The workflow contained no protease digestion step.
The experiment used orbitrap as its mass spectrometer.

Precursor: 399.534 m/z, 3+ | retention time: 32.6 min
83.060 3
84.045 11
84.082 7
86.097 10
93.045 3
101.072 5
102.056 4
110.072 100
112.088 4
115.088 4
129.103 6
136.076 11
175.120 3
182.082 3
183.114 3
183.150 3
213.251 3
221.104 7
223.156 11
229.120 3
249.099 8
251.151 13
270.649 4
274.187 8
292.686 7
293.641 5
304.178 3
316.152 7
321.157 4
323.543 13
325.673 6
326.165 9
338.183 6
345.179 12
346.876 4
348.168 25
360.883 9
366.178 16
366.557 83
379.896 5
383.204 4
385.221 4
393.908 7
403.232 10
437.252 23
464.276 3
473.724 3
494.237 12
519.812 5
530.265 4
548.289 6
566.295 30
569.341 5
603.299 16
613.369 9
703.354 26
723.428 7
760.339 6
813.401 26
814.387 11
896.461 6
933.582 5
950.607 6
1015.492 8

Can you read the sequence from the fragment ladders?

The precursor at m/z 399.534 with charge 3+ has a neutral mass of 1195.580 Da.

y ladder (C-terminus first), start = water + proton (19.018):
y1 182.082: +163.064 = Y
y2 338.183: +156.101 = R
y3 437.252: +99.069 = V
y4 566.295: +129.043 = E
y5 703.354: +137.059 = H
Last y ion to whole peptide (MH+): 493.23 = unidentified residues

The b ions, taken from the N-terminus, build up from a proton (1.007):
b2 251.151: +250.144 = a gap consistent with H + L/I
b3 366.178: +115.027 = D
b4 494.237: +128.059 = Q
b6 760.339: +266.102 = a gap consistent with E + H
From the last b ion to the whole peptide (MH+, less water): 418.24 = unidentified residues

What the steps support is [gap 250.144]DQHEVRY; they leave the rest open.

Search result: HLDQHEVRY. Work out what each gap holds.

HL accounts for the 250.144 gap (calc. 250.143).
Calculated mass 1195.573 Da; observed 1195.580 Da.

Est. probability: 99%
Assigned peaks: 182.082 is y1; 338.183 is y2; 437.252 is y3; 566.295 is y4; 703.354 is y5; 473.724 is y7^2; 530.265 is y8^2; 251.151 is b2; 366.178 is b3; 494.237 is b4; 316.152 is b5^2; 760.339 is b6; 321.157 is y2-17; 548.289 is y4-18; 813.401 is y6-18; 814.387 is y6-17; 348.168 is b3-18; 223.156 is a2; 229.120 is int. LD; 385.221 is int. EVR; 84.045 is immonium E-18; 86.097 is immonium L/I; 101.072 is immonium Q; 102.056 is immonium E; 110.072 is immonium H; 112.088 is immonium R-17; 136.076 is immonium Y